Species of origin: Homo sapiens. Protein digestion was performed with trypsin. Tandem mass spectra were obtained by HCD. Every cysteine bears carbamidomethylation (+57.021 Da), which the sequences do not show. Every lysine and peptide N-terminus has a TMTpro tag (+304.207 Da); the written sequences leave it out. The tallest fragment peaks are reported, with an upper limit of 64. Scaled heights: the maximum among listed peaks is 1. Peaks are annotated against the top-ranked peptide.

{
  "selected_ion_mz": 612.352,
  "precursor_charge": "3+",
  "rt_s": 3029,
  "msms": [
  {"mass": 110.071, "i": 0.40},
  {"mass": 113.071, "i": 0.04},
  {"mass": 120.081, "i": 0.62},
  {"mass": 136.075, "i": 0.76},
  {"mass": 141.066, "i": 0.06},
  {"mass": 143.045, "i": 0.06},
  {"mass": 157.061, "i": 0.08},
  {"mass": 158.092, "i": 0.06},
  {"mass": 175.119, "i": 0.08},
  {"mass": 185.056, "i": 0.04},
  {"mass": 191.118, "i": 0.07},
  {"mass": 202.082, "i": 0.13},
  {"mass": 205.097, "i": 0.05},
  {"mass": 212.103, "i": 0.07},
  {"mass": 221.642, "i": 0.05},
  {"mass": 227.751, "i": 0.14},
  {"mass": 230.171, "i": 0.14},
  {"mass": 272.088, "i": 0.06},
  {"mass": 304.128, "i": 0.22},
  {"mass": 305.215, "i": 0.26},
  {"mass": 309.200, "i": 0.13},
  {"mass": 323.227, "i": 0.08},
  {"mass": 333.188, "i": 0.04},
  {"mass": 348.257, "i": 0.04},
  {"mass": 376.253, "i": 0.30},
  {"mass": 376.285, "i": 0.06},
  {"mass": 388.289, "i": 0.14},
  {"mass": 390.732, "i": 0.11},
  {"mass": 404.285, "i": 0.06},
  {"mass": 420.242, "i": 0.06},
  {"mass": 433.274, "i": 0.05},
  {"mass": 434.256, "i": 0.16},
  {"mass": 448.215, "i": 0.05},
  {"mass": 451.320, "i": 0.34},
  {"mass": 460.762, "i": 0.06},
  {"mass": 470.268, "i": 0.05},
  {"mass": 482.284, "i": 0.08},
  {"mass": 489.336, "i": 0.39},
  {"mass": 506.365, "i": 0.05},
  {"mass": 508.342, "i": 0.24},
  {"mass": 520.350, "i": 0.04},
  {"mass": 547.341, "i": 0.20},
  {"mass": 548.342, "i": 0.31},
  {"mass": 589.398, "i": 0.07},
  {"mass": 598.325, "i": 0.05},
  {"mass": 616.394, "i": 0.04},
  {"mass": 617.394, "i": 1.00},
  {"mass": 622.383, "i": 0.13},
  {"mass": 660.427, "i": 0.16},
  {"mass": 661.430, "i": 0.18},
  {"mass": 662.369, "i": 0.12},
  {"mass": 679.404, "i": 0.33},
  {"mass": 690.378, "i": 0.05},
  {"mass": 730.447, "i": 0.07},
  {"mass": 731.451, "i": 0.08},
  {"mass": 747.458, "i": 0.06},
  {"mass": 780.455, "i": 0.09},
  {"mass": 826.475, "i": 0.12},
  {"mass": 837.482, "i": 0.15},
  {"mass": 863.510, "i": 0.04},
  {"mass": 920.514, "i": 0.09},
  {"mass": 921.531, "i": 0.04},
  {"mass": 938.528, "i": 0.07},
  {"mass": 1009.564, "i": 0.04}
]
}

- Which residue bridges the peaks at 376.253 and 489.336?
  Difference 113.083, in line with leucine or isoleucine (L/I) (residue mass 113.084).

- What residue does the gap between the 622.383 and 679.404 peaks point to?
  The gap comes to 57.021. The residue that fits is glycine (G), residue mass 57.021.

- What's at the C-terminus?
  It is lysine (K).

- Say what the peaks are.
  451.320 = y1, 508.342 = y2, 622.383 = y3, 679.404 = y4, 826.475 = y5, 376.253 = b1, 489.336 = b2, 617.394 = b3, 780.455 = b4, 837.482 = b5, 938.528 = b6, 1009.564 = b7, 920.514 = b6-H2O, 348.257 = a1, 589.398 = a3, 205.097 = int(FG), 120.081 = immonium F, 136.075 = immonium Y, 305.215 = cleaved tag

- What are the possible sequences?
  ALQYGTAFGNGK
Reliability: 0.90

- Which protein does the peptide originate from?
  Phospholipid-transporting ATPase IA (ATP8A1, Q9Y2Q0), residues 962 to 973.